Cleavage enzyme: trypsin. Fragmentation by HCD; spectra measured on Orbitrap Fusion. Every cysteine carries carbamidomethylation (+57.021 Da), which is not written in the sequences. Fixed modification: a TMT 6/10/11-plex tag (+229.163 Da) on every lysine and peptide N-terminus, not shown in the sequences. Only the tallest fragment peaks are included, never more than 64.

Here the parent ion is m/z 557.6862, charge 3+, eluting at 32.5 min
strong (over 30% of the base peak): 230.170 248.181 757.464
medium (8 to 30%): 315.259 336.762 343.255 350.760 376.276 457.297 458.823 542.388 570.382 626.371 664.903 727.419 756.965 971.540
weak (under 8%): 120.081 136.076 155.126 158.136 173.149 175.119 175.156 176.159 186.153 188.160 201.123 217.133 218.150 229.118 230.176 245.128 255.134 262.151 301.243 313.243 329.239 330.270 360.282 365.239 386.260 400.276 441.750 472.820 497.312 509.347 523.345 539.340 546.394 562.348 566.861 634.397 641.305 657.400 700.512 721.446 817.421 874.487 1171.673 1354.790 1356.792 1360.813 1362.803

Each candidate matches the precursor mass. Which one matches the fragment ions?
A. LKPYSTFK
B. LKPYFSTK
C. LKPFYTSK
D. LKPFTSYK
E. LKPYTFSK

The answer is D, LKPFTSYK.

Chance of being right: 99%
Ion assignments:
* 230.170 = tag ion
* 971.540 = y6
* 376.276 = y1
* 343.255 = b1
* 626.371 = y3
* 350.760 = b2++
* 727.419 = y4
* 315.259 = a1
* 664.903 = y7++
* 120.081 = imm F
* 539.340 = y2
* 523.345 = b5++
* 136.076 = imm Y
* 700.512 = b2
* 566.861 = b6++
* 472.820 = b4++
* 874.487 = y5